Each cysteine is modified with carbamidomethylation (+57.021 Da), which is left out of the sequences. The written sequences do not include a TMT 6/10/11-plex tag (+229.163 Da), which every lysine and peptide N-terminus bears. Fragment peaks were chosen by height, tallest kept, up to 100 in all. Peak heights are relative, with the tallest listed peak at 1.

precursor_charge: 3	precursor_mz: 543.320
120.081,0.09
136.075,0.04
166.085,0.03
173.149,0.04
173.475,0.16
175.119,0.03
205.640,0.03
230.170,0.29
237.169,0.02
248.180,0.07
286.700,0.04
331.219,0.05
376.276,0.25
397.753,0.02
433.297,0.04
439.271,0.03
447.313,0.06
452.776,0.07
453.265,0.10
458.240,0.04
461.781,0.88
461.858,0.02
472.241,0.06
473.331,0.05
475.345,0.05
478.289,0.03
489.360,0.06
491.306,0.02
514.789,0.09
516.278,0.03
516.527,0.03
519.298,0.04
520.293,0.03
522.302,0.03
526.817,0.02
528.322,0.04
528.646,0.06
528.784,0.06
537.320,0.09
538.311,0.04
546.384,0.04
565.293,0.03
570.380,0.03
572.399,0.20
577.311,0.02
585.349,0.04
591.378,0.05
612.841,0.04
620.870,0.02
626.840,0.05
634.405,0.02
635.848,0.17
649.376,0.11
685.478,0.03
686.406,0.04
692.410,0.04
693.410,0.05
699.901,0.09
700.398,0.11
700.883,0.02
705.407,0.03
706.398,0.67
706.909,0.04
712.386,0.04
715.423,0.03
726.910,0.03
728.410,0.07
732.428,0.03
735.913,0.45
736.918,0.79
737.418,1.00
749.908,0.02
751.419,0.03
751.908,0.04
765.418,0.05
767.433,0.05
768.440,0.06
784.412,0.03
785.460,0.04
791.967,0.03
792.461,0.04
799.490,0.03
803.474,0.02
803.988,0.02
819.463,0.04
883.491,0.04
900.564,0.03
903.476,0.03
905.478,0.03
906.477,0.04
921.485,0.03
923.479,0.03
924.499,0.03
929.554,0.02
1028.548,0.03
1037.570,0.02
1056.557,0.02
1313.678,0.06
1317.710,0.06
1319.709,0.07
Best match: unassigned

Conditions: Sampled organism(s): Chlamydomonas reinhardtii. Peptides were produced with trypsin as the protease. The fragmentation method was HCD, and the measurements were made on Orbitrap Fusion.